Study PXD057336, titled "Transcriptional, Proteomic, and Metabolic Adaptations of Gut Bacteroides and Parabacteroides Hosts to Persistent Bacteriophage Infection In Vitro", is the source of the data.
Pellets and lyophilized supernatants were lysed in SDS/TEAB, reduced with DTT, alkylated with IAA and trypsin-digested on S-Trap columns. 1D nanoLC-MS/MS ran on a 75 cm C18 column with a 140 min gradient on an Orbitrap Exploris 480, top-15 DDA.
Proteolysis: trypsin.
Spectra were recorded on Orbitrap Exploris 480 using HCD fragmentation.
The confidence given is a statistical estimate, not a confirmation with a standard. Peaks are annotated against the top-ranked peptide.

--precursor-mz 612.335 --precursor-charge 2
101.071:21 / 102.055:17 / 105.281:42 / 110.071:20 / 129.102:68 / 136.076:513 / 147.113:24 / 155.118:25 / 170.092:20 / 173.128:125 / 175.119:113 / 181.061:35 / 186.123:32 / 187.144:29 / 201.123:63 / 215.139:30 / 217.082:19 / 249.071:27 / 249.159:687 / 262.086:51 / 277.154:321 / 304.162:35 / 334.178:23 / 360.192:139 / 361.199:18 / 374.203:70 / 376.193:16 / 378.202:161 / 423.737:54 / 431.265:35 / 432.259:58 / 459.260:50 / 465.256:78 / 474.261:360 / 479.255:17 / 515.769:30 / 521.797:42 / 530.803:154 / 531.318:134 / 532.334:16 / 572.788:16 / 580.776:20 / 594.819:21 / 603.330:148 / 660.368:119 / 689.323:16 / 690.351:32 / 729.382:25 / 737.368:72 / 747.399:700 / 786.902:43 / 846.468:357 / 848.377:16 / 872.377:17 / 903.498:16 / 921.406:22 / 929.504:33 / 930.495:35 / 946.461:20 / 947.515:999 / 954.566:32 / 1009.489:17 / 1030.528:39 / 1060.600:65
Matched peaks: 175.12 y_1 +R, 304.16 y_2 +E, 432.26 y_3 +K, 660.37 y_5 +EV, 747.40 y_6 +S, 374.20 y_6(2+), 846.47 y_7 +V, 423.74 y_7(2+), 947.52 y_8 +T, 474.26 y_8(2+), 1060.60 y_9 +L, 530.80 y_9(2+), 277.15 b_2 +YL, 378.20 b_3 +T, 729.38 y_6-H2O, 929.50 y_8-H2O, 930.50 y_8-NH3, 465.26 y_8-H2O(2+), 521.80 y_9-H2O(2+), 360.19 b_3-H2O, 459.26 b_4-H2O, 249.16 a_2, 603.33 p-H2O(2+), 173.13 internal TV-CO, 187.14 internal LT-CO, 201.12 internal TV, 215.14 internal LT, 217.08 internal SE, 102.06 immonium E, 136.08 immonium Y
Top hit: YLTVSEVKER (high)
Molecular formula: C54H90N14O18 | Calculated mass: 1222.6558 Da | Matched intensity: 84% | Bonds covered: 8 of 9 | Order not shown by the fragments: E6-V7